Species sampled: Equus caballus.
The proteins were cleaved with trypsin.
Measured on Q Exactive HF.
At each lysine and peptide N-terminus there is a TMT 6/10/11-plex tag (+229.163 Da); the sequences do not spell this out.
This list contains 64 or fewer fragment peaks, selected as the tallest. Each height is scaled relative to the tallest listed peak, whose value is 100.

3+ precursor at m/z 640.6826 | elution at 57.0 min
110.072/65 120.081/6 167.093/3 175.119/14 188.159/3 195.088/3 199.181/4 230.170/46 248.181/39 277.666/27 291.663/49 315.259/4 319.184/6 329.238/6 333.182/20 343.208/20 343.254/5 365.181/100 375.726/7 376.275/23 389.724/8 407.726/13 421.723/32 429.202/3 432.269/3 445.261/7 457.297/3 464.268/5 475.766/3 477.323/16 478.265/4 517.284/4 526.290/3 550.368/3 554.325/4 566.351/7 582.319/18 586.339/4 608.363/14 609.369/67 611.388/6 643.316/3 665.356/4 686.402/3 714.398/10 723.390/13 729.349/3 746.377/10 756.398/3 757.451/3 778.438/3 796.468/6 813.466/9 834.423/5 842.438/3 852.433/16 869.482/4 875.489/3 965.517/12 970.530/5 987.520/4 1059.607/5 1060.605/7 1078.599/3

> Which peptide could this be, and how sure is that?
QSHM[Oxidation]LLIEDMTK - 99%

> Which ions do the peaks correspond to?
m/z 376.275: y1
m/z 477.323: y2
m/z 608.363: y3
m/z 723.390: y4
m/z 852.433: y5
m/z 965.517: y6
m/z 1078.599: y7
m/z 445.261: b2
m/z 582.319: b3
m/z 291.663: b3(2+)
m/z 729.349: b4
m/z 365.181: b4(2+)
m/z 842.438: b5
m/z 421.723: b5(2+)
m/z 478.265: b6(2+)
m/z 834.423: y5-18
m/z 665.356: b4-64
m/z 778.438: b5-64
m/z 526.290: b7-17(2+)
m/z 554.325: a3
m/z 110.072: imm. H
m/z 230.170: tag ion

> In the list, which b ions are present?
b2, b3, b4, b5 and b6.